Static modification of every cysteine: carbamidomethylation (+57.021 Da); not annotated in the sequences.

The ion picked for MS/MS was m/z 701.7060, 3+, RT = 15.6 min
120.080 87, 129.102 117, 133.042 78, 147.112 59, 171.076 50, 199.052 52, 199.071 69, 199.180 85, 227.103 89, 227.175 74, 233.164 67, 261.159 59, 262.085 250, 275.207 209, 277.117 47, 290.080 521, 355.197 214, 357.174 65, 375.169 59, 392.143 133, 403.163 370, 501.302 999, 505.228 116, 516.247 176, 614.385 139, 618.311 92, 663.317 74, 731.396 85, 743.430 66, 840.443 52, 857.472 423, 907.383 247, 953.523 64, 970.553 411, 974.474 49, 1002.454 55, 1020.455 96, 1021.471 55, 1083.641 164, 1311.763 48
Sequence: CEILFEDLLLNEIPEKK
Probability: 99%
PTMs: only the fixed ones; Molecular formula: C95H155N21O30S; Error: -0.4 ppm; Intensity explained: 90%; Cleavages seen: 13 of 16; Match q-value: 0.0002; Precursor neutral mass: 2102.096 Da; Residues whose order the peaks leave open: C1-E2, E6-D7, P14-E15
Peaks accounted for: 120.080 is imm F; 129.102 is y1-H2O; 133.042 is a1; 147.112 is y1; 199.180 is IL-CO internal; 227.103 is PE internal; 227.175 is IL internal; 233.164 is LF-CO internal; 261.159 is LF internal; 262.085 is a2; 275.207 is y2; 277.117 is FE internal; 290.080 is b2; 355.197 is PEK internal; 357.174 is LNE internal; 375.169 is a3; 392.143 is FED internal; 403.163 is b3; 501.302 is y4; 505.228 is LFED internal; 516.247 is b4; 614.385 is y5; 663.317 is b5; 743.430 is y6; 840.443 is y7-NH3; 857.472 is y7; 907.383 is b7; 953.523 is y8-NH3; 970.553 is y8; 1002.454 is b8-H2O; 1083.641 is y9

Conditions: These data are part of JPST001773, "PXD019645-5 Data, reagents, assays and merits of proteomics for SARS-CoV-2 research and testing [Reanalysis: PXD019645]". Digestion protease: trypsin. The measurements were made on Orbitrap Fusion Lumos.